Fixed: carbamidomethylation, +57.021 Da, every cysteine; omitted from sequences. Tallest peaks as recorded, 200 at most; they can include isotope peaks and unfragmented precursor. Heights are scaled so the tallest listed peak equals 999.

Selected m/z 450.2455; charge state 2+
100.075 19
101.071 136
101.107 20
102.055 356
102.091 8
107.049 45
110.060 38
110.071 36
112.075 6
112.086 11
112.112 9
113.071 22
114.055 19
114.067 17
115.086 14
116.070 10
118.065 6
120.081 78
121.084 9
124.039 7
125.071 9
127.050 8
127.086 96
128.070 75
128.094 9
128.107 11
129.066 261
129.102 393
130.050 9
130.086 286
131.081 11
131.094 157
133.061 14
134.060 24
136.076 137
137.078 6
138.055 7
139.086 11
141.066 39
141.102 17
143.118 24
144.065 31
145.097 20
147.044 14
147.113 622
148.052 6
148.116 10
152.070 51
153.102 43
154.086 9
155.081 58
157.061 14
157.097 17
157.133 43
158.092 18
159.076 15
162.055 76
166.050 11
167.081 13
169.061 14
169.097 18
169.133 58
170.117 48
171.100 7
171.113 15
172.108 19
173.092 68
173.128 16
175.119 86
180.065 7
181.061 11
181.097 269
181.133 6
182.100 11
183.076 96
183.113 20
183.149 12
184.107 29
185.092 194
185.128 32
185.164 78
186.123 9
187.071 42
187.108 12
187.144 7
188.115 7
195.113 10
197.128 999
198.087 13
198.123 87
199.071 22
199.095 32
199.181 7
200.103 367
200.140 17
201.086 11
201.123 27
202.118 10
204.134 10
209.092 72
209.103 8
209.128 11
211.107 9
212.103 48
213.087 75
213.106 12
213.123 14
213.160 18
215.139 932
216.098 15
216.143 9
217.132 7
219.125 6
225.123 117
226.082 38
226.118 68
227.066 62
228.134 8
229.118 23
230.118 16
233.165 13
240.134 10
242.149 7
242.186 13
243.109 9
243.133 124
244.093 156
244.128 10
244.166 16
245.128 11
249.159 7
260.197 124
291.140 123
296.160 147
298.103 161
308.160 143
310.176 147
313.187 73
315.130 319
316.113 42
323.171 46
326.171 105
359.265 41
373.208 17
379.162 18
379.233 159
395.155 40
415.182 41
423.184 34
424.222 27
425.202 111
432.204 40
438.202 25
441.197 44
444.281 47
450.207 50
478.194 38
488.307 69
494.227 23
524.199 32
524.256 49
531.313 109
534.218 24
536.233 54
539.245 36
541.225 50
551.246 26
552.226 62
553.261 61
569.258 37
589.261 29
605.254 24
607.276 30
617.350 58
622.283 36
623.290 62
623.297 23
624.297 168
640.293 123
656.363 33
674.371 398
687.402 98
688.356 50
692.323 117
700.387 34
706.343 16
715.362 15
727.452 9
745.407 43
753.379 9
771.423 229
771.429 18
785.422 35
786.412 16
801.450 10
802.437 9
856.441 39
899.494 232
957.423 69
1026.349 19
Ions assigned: 147.113 y1 +K; 260.197 y2 +L; 359.265 y3 +V; 488.307 y4 +E; 617.350 y5 +E; 674.371 y6 +G; 745.407 y7 +A; 373.208 y7²⁺; 155.081 b1 +(+26.02)-Q; 226.118 b2 +A; 541.225 b5 +GEE; 640.293 b6 +V; 753.379 b7 +L; 129.102 y1-H2O; 130.086 y1-NH3; 242.186 y2-H2O; 656.363 y6-H2O; 209.092 b2-NH3; 395.155 b4-NH3; 524.199 b5-NH3; 622.283 b6-H2O; 127.086 a1; 198.123 a2; 101.071 imm(Q); 101.107 imm(K); 102.055 imm(E); 148.116 y1 iso1
Hits:
- (+26.02)-QAGEEVLK 80%

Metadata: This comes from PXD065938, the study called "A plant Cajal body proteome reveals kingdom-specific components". Sample from Nicotiana benthamiana. Sample details: material: leaf nuclear fractions and isolated Cajal bodies; extract: fluorescence-activated sorted nuclei and particles, crosslink reversed; method: label-free, Orbitrap Exploris 480, top20 HCD; pooled peak list. Proteolysis: trypsin. The peak lists were processed by MaxQuant, which moves fragments of known charge to their 1+ m/z.